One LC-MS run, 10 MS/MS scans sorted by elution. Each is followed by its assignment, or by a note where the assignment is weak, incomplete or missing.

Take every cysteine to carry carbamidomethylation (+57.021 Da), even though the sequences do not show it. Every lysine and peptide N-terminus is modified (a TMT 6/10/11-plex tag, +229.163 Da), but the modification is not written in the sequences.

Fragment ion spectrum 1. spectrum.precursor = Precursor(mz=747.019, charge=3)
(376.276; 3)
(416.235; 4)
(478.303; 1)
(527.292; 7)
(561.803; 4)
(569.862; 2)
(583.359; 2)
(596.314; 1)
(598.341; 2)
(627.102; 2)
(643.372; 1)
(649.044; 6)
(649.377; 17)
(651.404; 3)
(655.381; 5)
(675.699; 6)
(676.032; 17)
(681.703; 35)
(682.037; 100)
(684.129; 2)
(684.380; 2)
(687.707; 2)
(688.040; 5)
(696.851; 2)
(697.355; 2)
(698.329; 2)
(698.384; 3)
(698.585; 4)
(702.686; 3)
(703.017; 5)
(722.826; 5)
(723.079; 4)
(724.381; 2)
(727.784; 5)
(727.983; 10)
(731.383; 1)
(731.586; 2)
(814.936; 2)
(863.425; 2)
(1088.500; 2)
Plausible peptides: {"ADS[Phospho]IKS[Phospho]SNS[Phospho]FQK": "60%", "ADS[Phospho]IKS[Phospho]S[Phospho]NSFQK": "15%", "ADS[Phospho]IKSS[Phospho]NS[Phospho]FQK": "10%"}
Positional isomers that this scan does not fully resolve.
Explained peaks for the first candidate:
mz,ion
376.28,y1
416.24,b2
478.30,b5-H3PO4^2+
527.29,b5^2+
561.80,b6-H3PO4^2+
598.34,b4-H3PO4
651.40,y3
863.43,y10-H3PO4^2+
1088.50,y7-H3PO4

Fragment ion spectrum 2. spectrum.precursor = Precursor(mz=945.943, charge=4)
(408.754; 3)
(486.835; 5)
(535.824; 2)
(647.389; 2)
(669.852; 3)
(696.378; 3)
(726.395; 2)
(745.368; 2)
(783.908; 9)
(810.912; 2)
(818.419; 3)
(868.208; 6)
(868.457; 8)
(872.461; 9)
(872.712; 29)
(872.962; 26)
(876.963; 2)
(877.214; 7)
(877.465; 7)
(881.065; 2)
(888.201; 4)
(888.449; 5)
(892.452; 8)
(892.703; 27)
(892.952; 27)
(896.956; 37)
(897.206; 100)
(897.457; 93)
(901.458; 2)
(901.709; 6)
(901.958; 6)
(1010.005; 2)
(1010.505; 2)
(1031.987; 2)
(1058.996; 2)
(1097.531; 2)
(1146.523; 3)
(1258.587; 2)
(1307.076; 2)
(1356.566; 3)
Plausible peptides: {"NKDETYEIDS[Phospho]TVENDS[Phospho]HDGS[Phospho]LKK": "80%", "NKDETYEIDST[Phospho]VENDS[Phospho]HDGS[Phospho]LKK": "10%"}
Positional isomers that this scan does not fully resolve.
Explained peaks for the first candidate:
mz,ion
408.75,b3^2+
486.84,y5-H3PO4^2+
535.82,y5^2+
669.85,b7^2+
696.38,y8-H3PO4^2+
726.40,b8^2+
745.37,y8^2+
783.91,b9^2+
810.91,y10-H3PO4^2+
818.42,b10-H3PO4^2+
1031.99,b13^2+
1059.00,y14-H3PO4^2+
1097.53,b15-H3PO4^2+
1146.52,b15^2+
1307.08,b18-H3PO4^2+

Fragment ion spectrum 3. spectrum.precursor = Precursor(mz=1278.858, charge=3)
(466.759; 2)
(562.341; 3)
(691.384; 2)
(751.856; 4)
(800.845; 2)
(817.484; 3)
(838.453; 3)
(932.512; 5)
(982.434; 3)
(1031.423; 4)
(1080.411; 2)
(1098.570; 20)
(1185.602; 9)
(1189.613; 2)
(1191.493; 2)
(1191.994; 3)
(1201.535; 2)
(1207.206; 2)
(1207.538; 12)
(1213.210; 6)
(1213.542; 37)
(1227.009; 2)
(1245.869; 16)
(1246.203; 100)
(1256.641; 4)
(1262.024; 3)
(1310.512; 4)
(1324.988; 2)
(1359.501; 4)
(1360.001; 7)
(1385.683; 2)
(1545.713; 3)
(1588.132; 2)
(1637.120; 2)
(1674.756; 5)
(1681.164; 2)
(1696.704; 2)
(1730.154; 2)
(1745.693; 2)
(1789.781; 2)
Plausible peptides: {"DKDDEQS[Phospho]EDS[Phospho]NYDECEASPYFEGEK as its M+1 isotope": "95%"}
Explained peaks:
mz,ion
466.76,b4^2+
562.34,y3
691.38,y4
751.86,b9-H3PO4^2+
800.85,b9^2+
817.48,b3
838.45,y5
932.51,b4
1031.42,b13-H3PO4^2+
1080.41,b13^2+
1098.57,y7
1185.60,y8
1189.61,b6
1245.87,parent-H3PO4^3+
1246.20,parent-H3PO4^3+ isotope
1256.64,y9
1324.99,b17^2+
1359.50,b18-H2O^2+
1360.00,b18-NH3^2+
1385.68,y10
1545.71,y11
1674.76,y12
1789.78,y13

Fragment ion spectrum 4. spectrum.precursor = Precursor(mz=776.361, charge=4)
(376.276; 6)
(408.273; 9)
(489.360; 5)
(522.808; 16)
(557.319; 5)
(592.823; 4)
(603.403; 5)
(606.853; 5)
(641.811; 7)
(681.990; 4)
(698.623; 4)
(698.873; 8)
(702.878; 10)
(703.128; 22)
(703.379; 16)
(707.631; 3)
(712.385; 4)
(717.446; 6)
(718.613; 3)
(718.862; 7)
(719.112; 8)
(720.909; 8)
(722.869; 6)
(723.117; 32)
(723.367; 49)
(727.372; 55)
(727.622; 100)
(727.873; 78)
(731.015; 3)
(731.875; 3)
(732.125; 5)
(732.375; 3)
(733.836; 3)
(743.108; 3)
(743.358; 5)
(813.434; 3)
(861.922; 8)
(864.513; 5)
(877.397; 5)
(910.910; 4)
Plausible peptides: {"IKDNDS[Phospho]VIDS[Phospho]DNHS[Phospho]FNNLK": "98%"}
Explained peaks:
mz,ion
376.28,y1
408.27,b3^2+
489.36,y2
522.81,b5^2+
557.32,b6-H3PO4^2+
592.82,y8-H3PO4^2+
603.40,y3
606.85,b7-H3PO4^2+
641.81,y8^2+
703.38,b8-H2O^2+
712.39,b8^2+
717.45,y4
720.91,b9-H3PO4^2+
733.84,y10-H3PO4^2+
861.92,b11-H3PO4^2+
864.51,y5
910.91,b11^2+

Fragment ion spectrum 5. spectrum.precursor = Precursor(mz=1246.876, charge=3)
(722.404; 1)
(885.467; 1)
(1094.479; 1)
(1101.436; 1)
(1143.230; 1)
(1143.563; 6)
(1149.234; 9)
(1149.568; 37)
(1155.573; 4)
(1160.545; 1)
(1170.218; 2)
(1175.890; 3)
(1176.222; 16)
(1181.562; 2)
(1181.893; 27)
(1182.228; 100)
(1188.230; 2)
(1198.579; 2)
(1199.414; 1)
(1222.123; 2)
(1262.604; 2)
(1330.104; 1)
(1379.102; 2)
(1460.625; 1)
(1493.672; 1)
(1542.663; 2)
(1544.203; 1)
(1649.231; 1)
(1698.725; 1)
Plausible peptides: {"DIYS[Phospho]S[Phospho]EDEQNNSKQEELQYYS[Phospho]NK": "35%", "DIY[Phospho]SS[Phospho]EDEQNNSKQEELQYYS[Phospho]NK": "10%", "DIY[Phospho]S[Phospho]SEDEQNNSKQEELQYYS[Phospho]NK": "10%", "none of these": "45%"}
Positional isomers that this scan does not fully resolve.
Explained peaks for the first candidate:
mz,ion
722.40,y4-H3PO4
885.47,y5-H3PO4
1094.48,y6-NH3
1101.44,b7-H3PO4
1199.41,b7

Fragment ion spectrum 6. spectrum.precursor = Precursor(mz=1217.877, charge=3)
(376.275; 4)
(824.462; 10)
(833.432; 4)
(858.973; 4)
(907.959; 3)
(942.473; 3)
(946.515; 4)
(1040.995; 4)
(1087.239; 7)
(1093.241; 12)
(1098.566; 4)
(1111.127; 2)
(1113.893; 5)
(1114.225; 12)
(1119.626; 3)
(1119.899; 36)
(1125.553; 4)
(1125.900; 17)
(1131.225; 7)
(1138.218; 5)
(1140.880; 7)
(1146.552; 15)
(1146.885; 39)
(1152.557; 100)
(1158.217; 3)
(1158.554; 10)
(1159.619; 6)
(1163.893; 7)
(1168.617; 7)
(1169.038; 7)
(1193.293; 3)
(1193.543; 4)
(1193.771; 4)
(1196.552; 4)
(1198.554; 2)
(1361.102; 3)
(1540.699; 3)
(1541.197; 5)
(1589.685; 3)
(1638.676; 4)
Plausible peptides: {"VQEYILYRRNT[Phospho]S[Phospho]S[Phospho]VM[Oxidation]S[Phospho]NVINNNDK": "50%", "VQEY[Phospho]ILYRRNTS[Phospho]S[Phospho]VM[Oxidation]S[Phospho]NVINNNDK": "10%", "none of these": "40%"}
Positional isomers that this scan does not fully resolve.
Explained peaks for the first candidate:
mz,ion
376.28,y1
824.46,b11-H3PO4^2+
833.43,y5
907.96,b12-H3PO4^2+
946.52,y6
1041.00,b14-H3PO4^2+
1159.62,y8
1361.10,b19-H3PO4^2+
1589.69,b23-H3PO4^2+
1638.68,b23^2+

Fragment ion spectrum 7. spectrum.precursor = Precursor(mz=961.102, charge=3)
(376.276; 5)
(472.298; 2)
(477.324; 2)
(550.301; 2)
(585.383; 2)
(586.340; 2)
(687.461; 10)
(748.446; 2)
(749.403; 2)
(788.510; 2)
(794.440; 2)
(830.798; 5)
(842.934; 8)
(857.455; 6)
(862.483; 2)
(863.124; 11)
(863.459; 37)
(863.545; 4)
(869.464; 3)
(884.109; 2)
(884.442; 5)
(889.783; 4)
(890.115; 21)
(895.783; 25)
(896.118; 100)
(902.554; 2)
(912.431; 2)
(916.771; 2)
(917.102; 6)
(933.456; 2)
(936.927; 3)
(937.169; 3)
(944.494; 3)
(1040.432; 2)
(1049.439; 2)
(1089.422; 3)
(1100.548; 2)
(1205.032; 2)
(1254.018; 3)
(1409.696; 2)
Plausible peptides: {"NIEYS[Phospho]NS[Phospho]S[Phospho]YNS[Phospho]NIIKK": "30%", "NIEYS[Phospho]NS[Phospho]SY[Phospho]NS[Phospho]NIIKK": "5%", "NIEYS[Phospho]NS[Phospho]S[Phospho]Y[Phospho]NSNIIKK": "5%", "none of these": "60%"}
Positional isomers that this scan does not fully resolve.
Explained peaks for the first candidate:
mz,ion
376.28,y1
586.34,b3
749.40,b4
842.93,y9^2+

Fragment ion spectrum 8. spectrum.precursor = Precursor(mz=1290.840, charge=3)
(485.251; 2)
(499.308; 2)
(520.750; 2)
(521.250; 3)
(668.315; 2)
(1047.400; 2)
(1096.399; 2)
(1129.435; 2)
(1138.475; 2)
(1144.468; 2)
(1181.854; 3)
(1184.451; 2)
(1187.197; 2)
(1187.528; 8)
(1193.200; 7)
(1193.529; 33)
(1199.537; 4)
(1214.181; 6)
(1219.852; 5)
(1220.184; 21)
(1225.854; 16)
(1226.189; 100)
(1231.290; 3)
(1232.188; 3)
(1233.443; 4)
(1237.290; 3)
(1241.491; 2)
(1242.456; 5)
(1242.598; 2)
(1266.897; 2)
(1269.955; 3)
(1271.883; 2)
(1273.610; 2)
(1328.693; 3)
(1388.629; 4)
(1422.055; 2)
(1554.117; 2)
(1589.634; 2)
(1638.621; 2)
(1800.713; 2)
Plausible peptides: {"S[Phospho]LSSTFNNIDEYYYS[Phospho]ADEEDTRDNS[Phospho]FYR": "20%", "SLS[Phospho]STFNNIDEYYYS[Phospho]ADEEDTRDNS[Phospho]FYR": "15%", "SLSS[Phospho]TFNNIDEYYYS[Phospho]ADEEDTRDNS[Phospho]FYR": "5%", "none of these": "60%"}
Positional isomers that this scan does not fully resolve.
Explained peaks for the first candidate:
mz,ion
485.25,y3
499.31,b3-H3PO4
520.75,y8-H3PO4^2+
668.32,y5-H3PO4
1138.48,y8
1233.44,y18-NH3^2+
1273.61,b9
1388.63,b10

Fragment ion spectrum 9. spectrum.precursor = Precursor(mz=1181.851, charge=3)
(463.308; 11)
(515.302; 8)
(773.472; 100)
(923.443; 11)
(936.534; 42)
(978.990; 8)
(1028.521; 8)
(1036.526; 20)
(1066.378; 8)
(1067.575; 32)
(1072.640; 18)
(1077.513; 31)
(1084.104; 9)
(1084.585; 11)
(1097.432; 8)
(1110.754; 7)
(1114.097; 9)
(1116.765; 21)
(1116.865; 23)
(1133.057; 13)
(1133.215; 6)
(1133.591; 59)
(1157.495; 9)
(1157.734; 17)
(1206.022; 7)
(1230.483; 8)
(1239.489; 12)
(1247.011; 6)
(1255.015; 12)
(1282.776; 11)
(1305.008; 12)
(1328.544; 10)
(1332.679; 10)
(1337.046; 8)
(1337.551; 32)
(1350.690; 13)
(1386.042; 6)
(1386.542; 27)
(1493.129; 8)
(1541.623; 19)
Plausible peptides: {"TTT[Phospho]PNVINSIS[Phospho]MES[Phospho]M[Oxidation]NDGVMYPNVSK": "25%", "TTT[Phospho]PNVINS[Phospho]ISMES[Phospho]M[Oxidation]NDGVMYPNVSK": "25%", "TTT[Phospho]PNVINS[Phospho]IS[Phospho]MESM[Oxidation]NDGVMYPNVSK": "20%", "none of these": "30%"}
Positional isomers that this scan does not fully resolve.
Explained peaks for the first candidate:
mz,ion
463.31,y2
515.30,b3-H3PO4
773.47,y5
923.44,b6
936.53,y6
1036.53,b7
1067.58,y7
1097.43,y16^2+
1332.68,b10-H2O
1350.69,b10

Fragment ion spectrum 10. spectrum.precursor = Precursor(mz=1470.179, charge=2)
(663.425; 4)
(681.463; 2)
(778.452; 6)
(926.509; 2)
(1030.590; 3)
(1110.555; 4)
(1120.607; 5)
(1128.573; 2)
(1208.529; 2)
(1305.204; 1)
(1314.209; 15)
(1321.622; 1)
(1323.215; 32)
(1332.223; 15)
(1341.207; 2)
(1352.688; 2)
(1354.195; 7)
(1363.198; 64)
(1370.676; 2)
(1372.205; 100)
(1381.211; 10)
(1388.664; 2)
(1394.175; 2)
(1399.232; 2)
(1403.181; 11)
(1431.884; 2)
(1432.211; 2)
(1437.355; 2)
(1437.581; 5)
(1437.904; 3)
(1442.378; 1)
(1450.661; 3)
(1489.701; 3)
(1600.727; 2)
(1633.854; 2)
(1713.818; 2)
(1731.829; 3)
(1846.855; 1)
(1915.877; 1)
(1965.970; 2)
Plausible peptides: {"RIS[Phospho]IFS[Phospho]DLETS[Phospho]TNIDDISSK": "50%", "RIS[Phospho]IFS[Phospho]DLETST[Phospho]NIDDISSK": "30%", "RIS[Phospho]IFS[Phospho]DLET[Phospho]STNIDDISSK": "5%", "none of these": "15%"}
Positional isomers that this scan does not fully resolve.
Explained peaks for the first candidate:
mz,ion
663.43,y4
681.46,b4-H3PO4
778.45,y5
926.51,b5
1110.56,b7-H3PO4
1120.61,y8
1208.53,b7
1321.62,b8
1352.69,b9-H3PO4
1388.66,y10
1450.66,b9
1489.70,y11
1600.73,y12-H2O
1633.85,y13-H3PO4
1713.82,y13-H2O
1731.83,y13
1846.86,y14
1915.88,y15-H3PO4

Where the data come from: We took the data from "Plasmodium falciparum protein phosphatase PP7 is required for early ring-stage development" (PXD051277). Species of origin: Plasmodium falciparum 3D7. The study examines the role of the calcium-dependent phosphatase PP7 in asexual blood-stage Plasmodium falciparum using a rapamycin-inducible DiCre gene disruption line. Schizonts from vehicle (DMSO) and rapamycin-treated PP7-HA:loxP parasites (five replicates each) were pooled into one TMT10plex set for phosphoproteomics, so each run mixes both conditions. The digesting enzyme was trypsin. Instrument = Orbitrap Eclipse; fragmentation = CID.